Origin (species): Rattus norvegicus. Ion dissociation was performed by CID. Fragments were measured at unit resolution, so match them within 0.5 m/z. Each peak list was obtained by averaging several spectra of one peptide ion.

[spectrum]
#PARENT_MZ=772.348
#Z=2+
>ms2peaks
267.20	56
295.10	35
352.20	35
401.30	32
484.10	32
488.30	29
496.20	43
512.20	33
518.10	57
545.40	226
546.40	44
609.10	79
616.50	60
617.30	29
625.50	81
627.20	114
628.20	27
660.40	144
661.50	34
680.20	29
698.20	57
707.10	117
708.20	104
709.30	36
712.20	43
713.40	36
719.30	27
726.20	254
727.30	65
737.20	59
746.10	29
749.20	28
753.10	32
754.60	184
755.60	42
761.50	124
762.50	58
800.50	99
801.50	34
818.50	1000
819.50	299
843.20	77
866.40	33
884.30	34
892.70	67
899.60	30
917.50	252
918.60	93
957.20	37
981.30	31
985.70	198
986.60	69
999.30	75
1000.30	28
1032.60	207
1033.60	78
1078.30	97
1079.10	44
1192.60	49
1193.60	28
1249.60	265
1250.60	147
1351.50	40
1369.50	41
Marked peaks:
y3 +LLR 401.30
y4 +S 488.30
y5 +G 545.40
y6 +D 660.40
y7 +T 761.50
y8 +G 818.50
y9 +V 917.50
y10 +D 1032.60
y11 +C(+57.02) 1192.60
y12 +G 1249.60
y12^2 625.50
y13^2 +Y 707.10
b2 +MY 295.10
b3 +G 352.20
b4 +C(+57.02) 512.20
b5 +D 627.20
b6 +V 726.20
b8 +GT 884.30
b9 +D 999.30
b13 1369.50
y8-H2O 800.50
y9-H2O 899.60
b8-H2O 866.40
b9-H2O 981.30
b13-H2O 1351.50
a2 267.20
a4 484.10
a6 698.20
y5 M+1 546.40
b5 M+1 628.20
y6 M+1 661.50
b6 M+1 727.30
y7 M+1 762.50
y8 M+1 819.50
y9 M+1 918.60
b9 M+1 1000.30
y10 M+1 1033.60
y11 M+1 1193.60
y12 M+1 1250.60
Peptide: MYGC(+57.02)DVGTDGSLLR, probability 0.99
Modified residues: carbamidomethylation on C4
Molecular formula: C63H102N18O23S2
Monoisotopic mass: 1542.6807 Da
Explained intensity: 74%
Backbone bonds with an ion: 12 of 13
Order not shown by the fragments: none